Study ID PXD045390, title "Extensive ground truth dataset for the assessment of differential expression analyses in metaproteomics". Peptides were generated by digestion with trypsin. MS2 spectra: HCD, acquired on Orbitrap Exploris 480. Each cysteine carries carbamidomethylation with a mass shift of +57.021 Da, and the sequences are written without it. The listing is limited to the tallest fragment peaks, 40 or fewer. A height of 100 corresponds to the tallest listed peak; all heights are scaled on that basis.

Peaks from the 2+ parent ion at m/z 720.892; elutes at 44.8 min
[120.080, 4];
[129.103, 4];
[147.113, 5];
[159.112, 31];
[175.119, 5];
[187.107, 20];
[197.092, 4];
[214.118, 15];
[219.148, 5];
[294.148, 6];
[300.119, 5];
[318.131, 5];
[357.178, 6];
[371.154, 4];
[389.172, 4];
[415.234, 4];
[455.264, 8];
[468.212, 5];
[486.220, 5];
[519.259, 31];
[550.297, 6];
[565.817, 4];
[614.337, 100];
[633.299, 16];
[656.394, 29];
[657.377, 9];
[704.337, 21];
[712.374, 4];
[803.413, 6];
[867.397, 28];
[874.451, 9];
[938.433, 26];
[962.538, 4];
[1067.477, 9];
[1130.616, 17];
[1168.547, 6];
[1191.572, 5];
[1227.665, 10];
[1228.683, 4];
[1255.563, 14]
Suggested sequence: VNPPATGAIDTTRK
Confidence in the match: 90%
Modifications: none; Intensity explained: 35%; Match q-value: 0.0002; Observed mass: 1439.769 Da; Order not fixed by the main ion series: V1-N2, P4-R13
Ions assigned:
y1+	147.113
y11+	1130.616
y12+	1227.665
y12++	614.337
b2+	214.118
y1-H2O+	129.103
b2-NH3+	197.092
p-NH3++	712.374
internal DTT-H2O	300.119
internal DTT	318.131
internal GAID	357.178
Further peaks fit a co-eluting peptide: SVSTEAYANPQM[Oxidation]K, 2+, precursor 721.33. Ions: b2+ 187.107, y2+ 294.148, y4+ 519.259, y5+ 633.299, y6+ 704.337, y7+ 867.397, y8+ 938.433, y9+ 1067.477, y11+ 1255.563